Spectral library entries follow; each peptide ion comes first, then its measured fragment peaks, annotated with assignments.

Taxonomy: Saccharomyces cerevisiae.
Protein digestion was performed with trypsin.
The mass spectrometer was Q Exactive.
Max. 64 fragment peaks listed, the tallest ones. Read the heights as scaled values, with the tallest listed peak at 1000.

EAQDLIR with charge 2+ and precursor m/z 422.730
60.0450:61 60.0561:44
69.0704:35 70.0656:238
72.0811:125 74.0604:41
84.0446:183 [imm E-H2O] 84.0810:181
86.0967:1000 [imm L/I] 87.0556:18
101.0710:285 [imm Q] 102.0550:94 [a1]
110.0713:78 120.0803:61
129.0656:70 129.1019:156
130.0495:70 130.0859:81
136.0754:120 143.1173:48
147.0762:37 147.1124:135
155.0808:320 157.1327:17
158.0916:31 [y1-NH3] 171.0757:38
173.0916:105 [a2] 173.1278:51
175.1182:364 [y1] 183.0756:201 [b2-H2O]
197.1275:62 199.1799:46
200.1024:69 [internal AQ] 201.0681:78
201.0863:32 [b2] 201.1228:42
215.1389:60 225.1227:32
240.1338:19 246.1552:56
258.0898:31 271.1747:33 [y2-NH3]
286.0844:35 288.2013:231 [y2]
311.1339:111 [b3-H2O] 313.6837:79 [y5-H2O^2]
375.2346:77 380.1560:18
401.2857:212 [y3] 405.2144:52
409.1360:18 426.1600:80 [b4-H2O]
446.2706:48 474.2575:31
474.3120:21 490.2261:33
516.3115:297 [y4] 561.3357:74
591.3156:19 604.3396:82
609.3385:28 618.3564:76
627.3436:148 [y5-NH3] 644.3694:102 [y5]
Confidence: 99%

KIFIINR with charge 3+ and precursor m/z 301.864
69.0704:128 70.0658:65
72.0813:59 84.0448:41
84.0812:348 [imm K-NH3] 86.0968:1000 [imm L/I]
95.0859:49 97.0650:489
99.0443:21 101.0600:77
101.1074:19 [a1] 107.0855:20
109.0648:22 112.0870:23 [imm R-NH3]
113.0596:43 115.0755:41
117.0547:20 120.0809:148 [imm F]
121.1008:21 123.0802:23
129.1021:161 130.0652:67
135.1165:20 137.0958:60
139.0752:22 147.1127:53
149.0957:41 155.1066:18
159.1162:21 163.0751:17
167.0701:18 169.0859:87
175.1188:196 [y1] 177.1275:100
179.1062:42 183.1007:77
185.1652:17 187.1438:69
195.1371:118 197.1642:69
201.1235:42 205.1218:44
214.1905:21 [a2] 223.1319:92
225.1123:44 231.1484:59
233.1648:25 241.1425:49
249.1120:18 260.1967:45
271.1451:89 272.1340:119 [y2-NH3]
285.1337:17 286.1506:44
289.1613:287 [y2] 304.1602:78
361.2584:22 [a3] 371.2434:25 [b3-H2O]
387.2683:21 389.2523:77 [b3]
402.2441:228 [y3] 406.2816:18
474.3421:47 [a4] 502.3369:49 [b4]
Confidence: 98%

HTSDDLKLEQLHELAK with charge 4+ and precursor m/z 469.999
130.0861:505 [y1-NH3] 130.1055:103
136.0756:309 147.1126:393 [y1]
161.0912:51 [internal TS-CO] 166.0968:93
175.1186:211 189.0866:54 [internal TS]
197.1284:91 197.1648:85
199.1798:262 201.1234:50 [y2-NH3]
215.1385:281 [internal LE-CO] 218.1495:244 [y2]
219.1489:107 239.1135:484 [b2]
242.1864:87 [internal LK] 243.1334:148 [internal LE]
244.1653:133 251.1492:91 [internal LH]
267.1073:108 [internal HE] 288.2025:89
299.1708:110 [y5^2] 318.0920:56 [internal SDD]
331.2328:202 [y3] 362.1811:133 [internal LHE-H2O]
371.1930:129 [internal LEQ] 380.1913:81 [internal LHE]
423.1624:123 [b4-H2O] 441.1729:214 [b4]
441.2640:106 [y11^3] 442.2661:137 [y4-H2O]
451.2305:91 [internal HELA] 460.2762:251 [y4]
475.2613:169 [y8-H2O^2] 484.7648:99
496.2830:91 514.2985:230
516.2543:91 [b13^3] 527.3274:107
538.1884:535 [b5-H2O] 540.8045:478 [y9^2]
556.1991:1000 [b5] 597.3387:344 [y5]
599.8301:203 604.8499:202 [y10^2]
614.3057:53 640.8228:49 [b11^2]
641.2883:104 [a6] 651.2725:170 [b6-H2O]
669.2823:265 [b6] 677.3598:161
686.3088:54 710.4174:191 [y6]
713.3927:277 750.3768:146
790.4123:107 791.4017:52
821.4466:111 [y7-NH3] 838.4781:165 [y7]
863.4650:53 934.5040:93
967.5198:130 [y8] 1080.5863:92
Confidence: 99%

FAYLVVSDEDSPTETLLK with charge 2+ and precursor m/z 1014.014
140.9588:82 175.1177:125
219.1121:105 [b2] 277.1542:104 [internal YL]
382.1743:1000 [b3] 447.2632:103
467.2648:157 [a4] 474.3241:120 [y4]
495.2586:426 [b4] 594.3246:97 [b5]
697.3972:106 801.4665:156 [y7]
888.5018:184 [y8] 1133.5861:129
1247.6034:184 [y11] 1248.5912:114
1334.6342:638 [y12] 1433.6700:556
1434.6949:466 1532.7675:151 [y14]
Confidence: 99%

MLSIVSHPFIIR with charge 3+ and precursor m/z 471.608
104.0528:391 [imm M] 110.0713:456 [imm H]
112.0865:39 [imm R-NH3] 113.0591:48
120.0725:63 120.0804:738 [imm F]
123.0414:66 129.1019:306
130.0858:78 133.0860:58
134.7061:45 136.0753:64
147.1122:68 172.1147:463
173.1283:435 [internal LS-CO] 175.1183:213 [y1]
177.1014:170 185.1644:49 [internal IV-CO]
187.1067:42 [internal VS] 187.1433:308
201.1218:323 [internal LS] 209.0767:66
213.1588:49 [internal IV] 215.1380:175
217.1359:833 [a2] 225.0978:73 [internal SH]
237.1355:44 245.1288:165 [b2]
274.1864:48 288.2003:61 [y2]
306.1563:45 387.2714:52
388.2273:54 483.2200:62
496.2897:47 534.3406:135
540.2999:56 548.3526:86 [y4]
584.8491:53 [y10^2] 641.3837:53 [y11^2]
645.4056:1000 [y5] 649.3637:70
762.4543:73 782.4659:180 [y6]
829.4482:149 863.4982:61
869.4906:407 [y7] 968.5554:165 [y8]
Confidence: 99%